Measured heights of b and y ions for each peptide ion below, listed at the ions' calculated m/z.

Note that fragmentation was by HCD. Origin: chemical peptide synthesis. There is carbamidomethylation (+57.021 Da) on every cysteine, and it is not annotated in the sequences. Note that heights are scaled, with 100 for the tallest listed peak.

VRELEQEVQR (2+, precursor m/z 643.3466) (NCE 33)
175.119 83 y1
256.177 6 b2
303.178 9 y2
385.219 32 b3
402.246 49 y3
442.727 9 b7^2
498.303 14 b4
531.289 8 y4
627.346 49 b5
659.347 38 y5
755.405 32 b6
788.390 21 y6
884.447 100 b7
901.474 42 y7
983.516 47 b8
1030.516 39 y8
1111.574 37 b9

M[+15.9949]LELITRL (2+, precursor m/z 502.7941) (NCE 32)
132.102 2 y1
261.127 27 b2
288.203 4 y2
389.251 31 y3
390.169 25 b3
437.247 1 b7^2
502.335 62 y4
503.253 3 b4
615.419 59 y5
744.461 100 y6
857.545 19 y7

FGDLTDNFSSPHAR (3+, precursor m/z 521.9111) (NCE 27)
175.119 9 y1
192.111 2 y3^2
205.097 43 b2
240.638 14 y4^2
246.156 10 y2
284.154 9 y5^2
320.124 89 b3
327.670 8 y6^2
383.215 7 y3
401.204 9 y7^2
433.208 9 b4
458.225 22 y8^2
480.268 71 y4
515.739 33 y9^2
534.256 6 b5
566.263 100 y10^2
567.300 50 y5
622.805 37 y11^2
649.283 6 b6
654.332 93 y6
680.318 47 y12^2
708.829 77 y13^2
763.326 14 b7
801.400 23 y7
910.394 3 b8
915.443 13 y8
1030.470 12 y9
1131.518 6 y10

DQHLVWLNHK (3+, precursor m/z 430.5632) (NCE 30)
147.113 20 y1
244.093 11 b2
256.153 5 y4^2
284.172 47 y2
349.193 17 y5^2
381.152 100 b3
390.195 5 b6^2
398.215 70 y3
398.727 4 y6^2
494.236 94 b4
511.299 88 y4
523.798 23 y8^2
593.304 70 b5
697.378 75 y5
796.446 20 y6
909.531 5 y7

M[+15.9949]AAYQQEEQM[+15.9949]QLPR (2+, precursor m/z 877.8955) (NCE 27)
175.119 5 y1
219.080 48 b2
272.172 100 y2
290.117 47 b3
385.256 19 y3
453.180 15 b4
513.314 11 y4
581.239 10 b5
587.780 1 y9^2
651.809 5 y10^2
660.350 13 y5
709.297 6 b6
733.341 6 y11^2
768.859 4 y12^2
788.408 15 y6
838.340 6 b7
917.451 21 y7
967.383 3 b8
1046.494 32 y8
1095.441 3 b9
1174.552 42 y9
1242.477 3 b10
1302.611 32 y10
1370.535 5 b11
1465.674 32 y11
1483.619 10 b12
1536.711 9 y12

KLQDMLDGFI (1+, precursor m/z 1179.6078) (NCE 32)
242.186 15 b2
370.245 53 b3
485.272 70 b4
616.312 48 b5
729.396 59 b6
844.423 100 b7
901.445 15 b8
1048.513 58 b9

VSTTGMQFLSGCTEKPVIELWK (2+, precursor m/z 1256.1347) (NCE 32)
147.113 12 y1
187.108 4 b2
333.192 69 y2
389.203 4 b4
446.225 5 b5
446.276 30 y3
575.319 42 y4
577.265 14 b6
688.403 26 y5
705.324 18 b7
773.900 3 y13^2
787.471 3 y6
852.392 20 b8
884.524 100 y7
903.977 11 y15^2
965.476 13 b9
968.006 16 y16^2
1012.619 28 y8
1033.500 10 b19^2
1052.508 8 b10
1062.037 17 y18^2
1109.530 5 b11
1112.561 15 y19^2
1141.662 11 y9
1163.084 12 y20^2
1206.601 10 y21^2
1242.709 18 y10
1269.560 3 b12
1402.740 15 y11
1459.761 50 y12
1499.651 4 b14
1546.793 86 y13
1659.877 47 y14
1806.946 31 y15
1823.867 4 b17
1935.004 9 y16